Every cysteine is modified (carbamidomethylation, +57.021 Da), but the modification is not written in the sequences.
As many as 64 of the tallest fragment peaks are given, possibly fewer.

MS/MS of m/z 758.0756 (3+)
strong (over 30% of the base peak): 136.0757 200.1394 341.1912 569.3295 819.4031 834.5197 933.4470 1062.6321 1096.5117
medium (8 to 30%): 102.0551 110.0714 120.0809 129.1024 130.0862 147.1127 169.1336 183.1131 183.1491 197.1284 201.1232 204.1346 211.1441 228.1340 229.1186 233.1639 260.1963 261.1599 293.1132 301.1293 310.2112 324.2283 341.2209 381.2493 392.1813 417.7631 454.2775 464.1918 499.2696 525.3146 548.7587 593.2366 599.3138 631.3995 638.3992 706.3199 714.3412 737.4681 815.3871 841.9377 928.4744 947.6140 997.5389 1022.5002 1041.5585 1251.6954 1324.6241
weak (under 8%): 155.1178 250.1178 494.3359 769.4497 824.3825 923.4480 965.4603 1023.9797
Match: YHYELLNYIDLPVLAIHGK at M+1 - 0.90
PTMs: none; Theoretical neutral mass: 2270.2099 Da; Bond coverage: 17 of 18; Source protein: ATP-dependent RNA helicase DDX18 (DDX18, Q9NVP1); Position in protein: 440-458; Neutral mass: 2271.205 Da (M+1 peak)
Assigned peaks:
imm(E): 102.0551
imm(H): 110.0714
y1-H2O: 129.1024
y1-NH3: 130.0862
imm(Y): 136.0757
y1: 147.1127
int PV-CO: 169.1336
int LP-CO: 183.1491
int PV: 197.1284
int LN-CO: 200.1394
int ID-CO: 201.1232
y2: 204.1346
int LP: 211.1441
int LN: 228.1340
int ID: 229.1186
int YE: 293.1132
b2: 301.1293
int LPV: 310.2112
y3: 341.1912
int PVLA: 381.2493
int YID: 392.1813
y8++: 417.7631
y4: 454.2775
b3: 464.1918
int PVLAI: 494.3359
y5: 525.3146
b8++: 548.7587
b4: 593.2366
y6: 638.3992
b5: 706.3199
y7: 737.4681
b6: 819.4031
y8: 834.5197
b7: 933.4470
y10: 1062.6321
b8: 1096.5117
b10: 1324.6241
Probably co-isolated: FLEAGIYEVPIIITDSGNPPK [z=3] - b2 261.1599, y3 341.2209, y6 599.3138, y7 714.3412, y8 815.3871, b8 923.4480, y9 928.4744, y10 1041.5585, y12 1251.6954

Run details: Taxon: Homo sapiens. Sample details: method: Q Exactive, LC-MS/MS. Peptides were generated by digestion with trypsin. Note that fragmentation was by HCD.